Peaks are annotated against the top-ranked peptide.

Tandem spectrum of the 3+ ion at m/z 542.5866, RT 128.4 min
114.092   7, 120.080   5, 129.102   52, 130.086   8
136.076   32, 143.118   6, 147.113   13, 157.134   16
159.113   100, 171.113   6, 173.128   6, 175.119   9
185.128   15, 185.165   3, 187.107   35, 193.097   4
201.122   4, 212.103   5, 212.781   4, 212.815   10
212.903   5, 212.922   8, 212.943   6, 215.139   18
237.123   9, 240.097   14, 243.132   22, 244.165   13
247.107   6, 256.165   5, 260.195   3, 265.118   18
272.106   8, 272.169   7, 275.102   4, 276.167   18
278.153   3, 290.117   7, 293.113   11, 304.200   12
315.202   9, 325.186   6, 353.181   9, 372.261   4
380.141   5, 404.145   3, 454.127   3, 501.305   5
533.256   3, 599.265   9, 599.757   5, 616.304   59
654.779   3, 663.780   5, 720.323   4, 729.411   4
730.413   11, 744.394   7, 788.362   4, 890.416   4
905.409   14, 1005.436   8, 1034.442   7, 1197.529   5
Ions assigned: 175.119 = y(1) +R | 276.167 = y(2) +T | 616.304 = y(5) +PNE | 744.394 = y(6) +K | 905.409 = y(7) +C[Carboxymethyl] | 1034.442 = y(8) +E | 1197.529 = y(9) +Y | 599.265 = y(9)²⁺ | 663.780 = y(10)²⁺ +E | 720.323 = y(11)²⁺ +I | 187.107 = b(2) +SV | 654.779 = y(10)-H2O²⁺ | 159.113 = a(2) | 212.103 = int(PN) | 215.139 = int(IE-CO) | 243.132 = int(IE) | 265.118 = int(EY-CO) | 275.102 = int(EY-H2O) | 290.117 = int(C[Carboxymethyl]K) | 293.113 = int(EY) | 454.127 = int(YEC[Carboxymethyl]) | 136.076 = Y immonium
Interpretation: SVIEYEC[Carboxymethyl]KPNETR
Conf.: secure, 99%
Elemental formula: C68H108N18O26S; Calculated monoisotopic mass: 1624.7403 Da; Matched intensity: 54%; Precursor neutral mass: 1624.738 Da; Peptide ends: one end was not made by the enzyme; Stretches of unproven order: S1-V2, P9-E11

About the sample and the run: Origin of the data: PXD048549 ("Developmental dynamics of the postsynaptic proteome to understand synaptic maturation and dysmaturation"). Species in the dataset: Callithrix jacchus and Mus musculus. Sample details: health: normal; time: adult; extract: postsynaptic density fraction. Enzyme: trypsin. Acquisition details: instrument Q Exactive HF-X, fragmentation HCD.